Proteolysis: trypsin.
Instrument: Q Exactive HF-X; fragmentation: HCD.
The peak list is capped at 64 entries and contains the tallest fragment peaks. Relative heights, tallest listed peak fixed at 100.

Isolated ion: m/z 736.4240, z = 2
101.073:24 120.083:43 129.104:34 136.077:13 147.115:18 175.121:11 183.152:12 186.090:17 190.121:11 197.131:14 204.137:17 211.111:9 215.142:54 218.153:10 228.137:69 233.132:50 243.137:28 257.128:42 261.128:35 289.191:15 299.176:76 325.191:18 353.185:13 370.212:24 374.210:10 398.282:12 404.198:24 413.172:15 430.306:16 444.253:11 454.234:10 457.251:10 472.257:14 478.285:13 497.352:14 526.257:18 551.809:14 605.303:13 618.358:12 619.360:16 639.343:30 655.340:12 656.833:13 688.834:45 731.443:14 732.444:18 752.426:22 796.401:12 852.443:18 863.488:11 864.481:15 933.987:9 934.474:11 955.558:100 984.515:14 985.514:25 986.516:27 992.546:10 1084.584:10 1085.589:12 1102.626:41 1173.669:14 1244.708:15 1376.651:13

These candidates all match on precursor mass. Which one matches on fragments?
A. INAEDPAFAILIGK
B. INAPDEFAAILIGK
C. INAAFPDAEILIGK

C = INAAFPDAEILIGK.

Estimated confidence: 99%
Fragment ions: 120.083 [Imm-F] | 129.104 [y1-H2O] | 147.115 [y1] | 204.137 [y2] | 211.111 [b2-NH3] | 228.137 [b2] | 257.128 [int NAA] | 299.176 [b3] | 353.185 [b4-NH3] | 370.212 [b4] | 404.198 [int NAAF] | 413.172 [int PDAE] | 430.306 [y4] | 478.285 [y9 2+] | 526.257 [int PDAEI] | 639.343 [int PDAEIL] | 955.558 [y9] | 1102.626 [y10] | 1173.669 [y11] | 1244.708 [y12]